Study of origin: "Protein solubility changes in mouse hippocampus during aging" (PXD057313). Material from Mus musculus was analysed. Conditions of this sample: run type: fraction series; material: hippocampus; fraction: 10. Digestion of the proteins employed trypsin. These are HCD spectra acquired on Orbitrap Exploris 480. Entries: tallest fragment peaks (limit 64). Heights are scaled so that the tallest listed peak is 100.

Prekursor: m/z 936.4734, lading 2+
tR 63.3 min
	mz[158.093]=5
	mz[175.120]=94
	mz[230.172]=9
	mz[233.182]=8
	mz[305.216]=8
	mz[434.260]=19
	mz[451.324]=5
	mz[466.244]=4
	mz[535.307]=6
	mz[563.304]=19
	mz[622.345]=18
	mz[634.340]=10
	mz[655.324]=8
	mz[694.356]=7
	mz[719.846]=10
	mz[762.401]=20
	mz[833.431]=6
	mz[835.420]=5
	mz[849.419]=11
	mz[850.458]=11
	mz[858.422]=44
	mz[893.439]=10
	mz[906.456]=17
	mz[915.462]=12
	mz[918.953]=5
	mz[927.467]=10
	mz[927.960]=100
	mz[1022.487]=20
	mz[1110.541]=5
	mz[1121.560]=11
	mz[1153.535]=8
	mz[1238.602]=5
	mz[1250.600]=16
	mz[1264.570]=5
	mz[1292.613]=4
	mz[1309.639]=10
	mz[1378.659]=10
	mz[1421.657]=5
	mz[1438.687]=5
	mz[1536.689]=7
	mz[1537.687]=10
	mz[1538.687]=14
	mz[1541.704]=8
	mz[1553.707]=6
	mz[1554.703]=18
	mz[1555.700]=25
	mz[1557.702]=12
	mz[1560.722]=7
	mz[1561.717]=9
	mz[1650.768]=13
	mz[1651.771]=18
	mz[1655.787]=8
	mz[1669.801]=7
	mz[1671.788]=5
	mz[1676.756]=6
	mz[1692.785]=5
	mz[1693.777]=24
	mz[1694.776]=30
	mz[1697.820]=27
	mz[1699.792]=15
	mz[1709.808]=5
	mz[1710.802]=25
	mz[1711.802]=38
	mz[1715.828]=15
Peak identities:
y1-17	158.093
y1	175.120
intact tag	305.216
b1	434.260
a2	535.307
b2	563.304
y4	622.345
b3	634.340
y10^2+	655.324
y11^2+	719.846
b4	762.401
y6-17	833.431
b11^2+	849.419
y6	850.458
b5	893.439
precursor-18^2+	927.467
precursor-17^2+	927.960
b6	1022.487
y8	1110.541
b7	1121.560
y9	1238.602
b8	1250.600
y10-17	1292.613
y10	1309.639
b9	1378.659
y11-17	1421.657
y11	1438.687
b11	1697.820
Suggested sequence: [TMTpro]-EEAQMEVEQYRR
Confidence: secure, 99%
Mods: a TMTpro tag on the N-terminus
Molecular formula: C72[13C]7H127N21[15N]2O27S
Calculated mass: 1870.9168 Da
Bonds covered: 10 of 11
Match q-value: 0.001
Source protein: V-type proton ATPase subunit G 2 (Atp6v1g2, Q9WTT4)
Position in protein: 38-49
Species: Mus musculus
Observed mass: 1870.932 Da
Stretches of unproven order: Y10-R11